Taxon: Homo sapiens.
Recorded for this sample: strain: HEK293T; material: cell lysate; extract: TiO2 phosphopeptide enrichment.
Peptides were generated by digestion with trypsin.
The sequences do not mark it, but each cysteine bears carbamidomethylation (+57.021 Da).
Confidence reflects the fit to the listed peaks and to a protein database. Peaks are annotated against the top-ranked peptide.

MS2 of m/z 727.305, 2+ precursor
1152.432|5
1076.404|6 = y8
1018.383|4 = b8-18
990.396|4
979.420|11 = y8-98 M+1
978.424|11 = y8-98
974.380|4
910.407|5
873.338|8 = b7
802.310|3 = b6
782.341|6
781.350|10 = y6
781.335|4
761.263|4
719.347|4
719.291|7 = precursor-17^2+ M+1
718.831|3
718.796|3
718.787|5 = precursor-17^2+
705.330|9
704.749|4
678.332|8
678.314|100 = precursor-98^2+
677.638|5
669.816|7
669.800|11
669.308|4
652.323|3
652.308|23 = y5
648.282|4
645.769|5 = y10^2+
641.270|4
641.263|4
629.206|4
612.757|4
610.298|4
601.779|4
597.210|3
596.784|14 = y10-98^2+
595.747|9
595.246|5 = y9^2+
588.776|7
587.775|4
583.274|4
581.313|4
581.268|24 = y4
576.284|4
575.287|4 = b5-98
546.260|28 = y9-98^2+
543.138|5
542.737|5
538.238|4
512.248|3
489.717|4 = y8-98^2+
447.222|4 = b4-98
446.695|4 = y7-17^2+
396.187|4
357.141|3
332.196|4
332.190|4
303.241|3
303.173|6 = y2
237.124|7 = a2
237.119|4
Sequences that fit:
* YTIS[Phospho]QEAYDQR [0.99]
Cleavages seen: 7 of 10
Protein's organism: Homo sapiens
Precursor neutral mass: 1452.595 Da
Stretches of unproven order: S4-Q5, Y8-D9, Q10-R11